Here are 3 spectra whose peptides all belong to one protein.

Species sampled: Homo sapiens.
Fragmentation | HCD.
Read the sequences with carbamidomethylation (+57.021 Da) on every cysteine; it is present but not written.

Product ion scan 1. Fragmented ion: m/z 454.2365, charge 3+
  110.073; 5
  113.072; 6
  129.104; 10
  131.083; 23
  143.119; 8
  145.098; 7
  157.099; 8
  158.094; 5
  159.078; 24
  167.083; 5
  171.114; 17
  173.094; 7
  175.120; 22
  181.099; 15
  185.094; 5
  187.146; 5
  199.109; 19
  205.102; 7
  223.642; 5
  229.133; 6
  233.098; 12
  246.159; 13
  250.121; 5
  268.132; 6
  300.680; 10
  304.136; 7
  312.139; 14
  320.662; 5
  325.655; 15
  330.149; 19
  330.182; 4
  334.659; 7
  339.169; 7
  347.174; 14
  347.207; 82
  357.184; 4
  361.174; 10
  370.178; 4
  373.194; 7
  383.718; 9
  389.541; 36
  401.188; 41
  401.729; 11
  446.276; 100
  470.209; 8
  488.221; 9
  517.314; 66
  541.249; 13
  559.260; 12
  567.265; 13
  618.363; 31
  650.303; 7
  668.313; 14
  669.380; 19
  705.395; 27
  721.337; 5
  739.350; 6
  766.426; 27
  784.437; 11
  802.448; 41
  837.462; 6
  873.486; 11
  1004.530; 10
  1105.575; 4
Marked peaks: 131.083 a2, 143.119 int AV-CO, 145.098 int TA-CO, 157.099 int SP-CO, 158.094 y1-NH3, 159.078 b2, 167.083 int SP-H2O, 171.114 int AV, 173.094 int TA, 175.120 y1, 181.099 int PT-H2O, 185.094 int SP, 199.109 int PT, 205.102 int TM-CO, 223.642 y4^2+, 229.133 y2-NH3, 233.098 int TM, 246.159 y2, 300.680 y6-H2O^2+, 304.136 int TMA, 312.139 int PTM-H2O, 330.149 int PTM, 330.182 y3-NH3, 339.169 b4-H2O, 347.207 y3, 357.184 b4, 401.188 int PTMA, 401.729 y8^2+, 446.276 y4, 470.209 b5-H2O, 488.221 b5, 517.314 y5, 541.249 b6-H2O, 559.260 b6, 618.363 y6, 705.395 y7, 784.437 y8-H2O, 802.448 y8, 873.486 y9, 1004.530 y10, 1105.575 y11
Rank 1: ASPTMAPSTAVTAR (prob. 0.99)

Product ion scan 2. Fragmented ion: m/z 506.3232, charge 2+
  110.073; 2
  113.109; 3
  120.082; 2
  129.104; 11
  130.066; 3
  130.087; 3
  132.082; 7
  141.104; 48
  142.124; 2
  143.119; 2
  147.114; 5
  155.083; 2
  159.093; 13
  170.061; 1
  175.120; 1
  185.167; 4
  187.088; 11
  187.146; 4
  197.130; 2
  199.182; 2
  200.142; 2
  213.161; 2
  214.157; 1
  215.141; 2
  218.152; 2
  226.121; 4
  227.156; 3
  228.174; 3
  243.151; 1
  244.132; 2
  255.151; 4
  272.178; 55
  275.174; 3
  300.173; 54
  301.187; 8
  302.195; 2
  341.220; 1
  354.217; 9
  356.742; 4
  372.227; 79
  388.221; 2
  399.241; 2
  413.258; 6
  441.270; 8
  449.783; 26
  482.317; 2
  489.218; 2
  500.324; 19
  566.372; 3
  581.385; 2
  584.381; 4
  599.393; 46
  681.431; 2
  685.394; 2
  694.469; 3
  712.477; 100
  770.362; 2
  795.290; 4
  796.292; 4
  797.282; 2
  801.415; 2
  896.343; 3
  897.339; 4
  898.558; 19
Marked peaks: 129.104 y1-H2O, 130.087 y1-NH3, 147.114 y1, 155.083 int PG, 159.093 imm. W, 185.167 int IV-CO, 200.142 y2-H2O, 213.161 int IV, 218.152 y2, 226.121 int PGA, 228.174 int VK, 272.178 a2, 275.174 y3, 300.173 b2, 354.217 y4-H2O, 356.742 y7^2+, 372.227 y4, 399.241 int WIV, 413.258 b3, 441.270 y8-NH3^2+, 449.783 y8^2+, 500.324 y5, 599.393 y6, 712.477 y7, 898.558 y8
Rank 1: IWIVKPGAK (prob. 0.99)

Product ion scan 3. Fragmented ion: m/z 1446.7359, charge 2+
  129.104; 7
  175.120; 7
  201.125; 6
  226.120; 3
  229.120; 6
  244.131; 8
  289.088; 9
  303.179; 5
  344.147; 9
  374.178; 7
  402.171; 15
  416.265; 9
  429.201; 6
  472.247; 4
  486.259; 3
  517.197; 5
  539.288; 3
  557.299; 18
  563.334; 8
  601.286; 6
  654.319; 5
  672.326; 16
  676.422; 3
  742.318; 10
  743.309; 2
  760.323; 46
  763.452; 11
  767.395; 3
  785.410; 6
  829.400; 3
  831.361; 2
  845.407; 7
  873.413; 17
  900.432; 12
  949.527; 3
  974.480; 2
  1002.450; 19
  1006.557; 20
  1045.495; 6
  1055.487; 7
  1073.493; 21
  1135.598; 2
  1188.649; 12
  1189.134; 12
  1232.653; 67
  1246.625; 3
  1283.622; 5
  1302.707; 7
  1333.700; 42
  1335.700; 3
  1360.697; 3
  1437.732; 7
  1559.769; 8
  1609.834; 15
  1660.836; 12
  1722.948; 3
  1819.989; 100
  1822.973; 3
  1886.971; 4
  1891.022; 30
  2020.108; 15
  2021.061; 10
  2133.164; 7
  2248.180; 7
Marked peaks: 175.120 y1, 201.125 int SL, 229.120 int DI, 244.131 int DK, 289.088 b2, 303.179 y2, 344.147 int DID, 374.178 a3, 402.171 b3, 416.265 y3, 429.201 int DLEA, 472.247 int DIDK, 486.259 int KDLE, 517.197 b4, 563.334 y4, 676.422 y5, 742.318 b6-H2O, 743.309 b6-NH3, 760.323 b6, 763.452 y6, 873.413 b7, 949.527 y7, 1002.450 b8, 1006.557 y8, 1045.495 a9, 1055.487 b9-H2O, 1073.493 b9, 1135.598 y9, 1188.649 y20^2+, 1232.653 y10, 1283.622 b11, 1302.707 y22^2+, 1333.700 y11, 1437.732 parent-H2O^2+, 1559.769 b13, 1609.834 y13, 1660.836 b14, 1722.948 y14, 1819.989 y15, 1891.022 y16, 2133.164 y18, 2248.180 y19
Rank 1: [Acetyl]-MDIDKDLEAPLYLTPEGWSLFLQR (prob. 0.99)

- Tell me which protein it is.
  Tubulin monoglycylase TTLL3 (TTLL3, Q9Y4R7).

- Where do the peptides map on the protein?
  MDIDKDLEAPLYLTPEGWSLFLQR (213-236), IWIVKPGAK (279-287), ASPTMAPSTAVTAR (472-485).

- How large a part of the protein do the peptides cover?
  A total of 47 of 772 residues (6%).